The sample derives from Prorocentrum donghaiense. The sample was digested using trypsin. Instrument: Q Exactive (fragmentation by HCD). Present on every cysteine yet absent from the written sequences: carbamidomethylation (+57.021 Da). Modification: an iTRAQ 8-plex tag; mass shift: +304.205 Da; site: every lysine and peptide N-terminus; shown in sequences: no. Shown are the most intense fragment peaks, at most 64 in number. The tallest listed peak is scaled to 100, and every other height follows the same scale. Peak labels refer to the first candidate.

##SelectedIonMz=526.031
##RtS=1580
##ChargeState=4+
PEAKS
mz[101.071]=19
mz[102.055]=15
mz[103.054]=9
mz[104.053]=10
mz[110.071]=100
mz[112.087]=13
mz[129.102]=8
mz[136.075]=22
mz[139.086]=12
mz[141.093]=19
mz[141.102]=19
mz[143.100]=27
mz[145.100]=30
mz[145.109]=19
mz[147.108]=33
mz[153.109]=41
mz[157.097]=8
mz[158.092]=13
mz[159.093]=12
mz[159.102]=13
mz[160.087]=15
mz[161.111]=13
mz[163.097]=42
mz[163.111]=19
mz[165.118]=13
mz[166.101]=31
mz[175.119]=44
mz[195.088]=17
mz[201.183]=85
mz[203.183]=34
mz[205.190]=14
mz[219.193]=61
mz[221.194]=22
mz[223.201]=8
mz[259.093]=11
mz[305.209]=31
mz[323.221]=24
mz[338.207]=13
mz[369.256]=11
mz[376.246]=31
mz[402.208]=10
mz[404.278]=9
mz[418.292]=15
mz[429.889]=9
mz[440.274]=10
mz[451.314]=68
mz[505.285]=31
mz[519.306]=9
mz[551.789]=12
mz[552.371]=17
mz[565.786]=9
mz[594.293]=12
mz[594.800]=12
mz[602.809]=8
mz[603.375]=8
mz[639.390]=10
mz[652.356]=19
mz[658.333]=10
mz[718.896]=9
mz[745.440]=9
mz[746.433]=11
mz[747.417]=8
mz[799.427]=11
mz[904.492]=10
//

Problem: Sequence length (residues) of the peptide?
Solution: It has 13 residues.

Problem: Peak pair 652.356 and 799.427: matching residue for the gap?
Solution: Gap 147.071: phenylalanine (F), residue mass 147.068.

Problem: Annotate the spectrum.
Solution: imm(H) at 110.071, y1+ at 451.314, b1+ at 376.246, tag ion at 305.209, b2+ at 505.285, imm(Q) at 101.071, b3+ at 652.356, y2+ at 552.371, imm(E) at 102.055, b8++ isotope at 594.800, b8++ at 594.293, b4+ at 799.427, y3+ at 639.390, b9++ at 658.333, b7++ at 565.786

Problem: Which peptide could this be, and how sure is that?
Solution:
* AEFFHGHGQFSTK: 0.99

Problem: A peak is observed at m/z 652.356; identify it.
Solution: At m/z 652.356 the ion is b3+, which denotes the first 3 residues (AEF), charge 1+.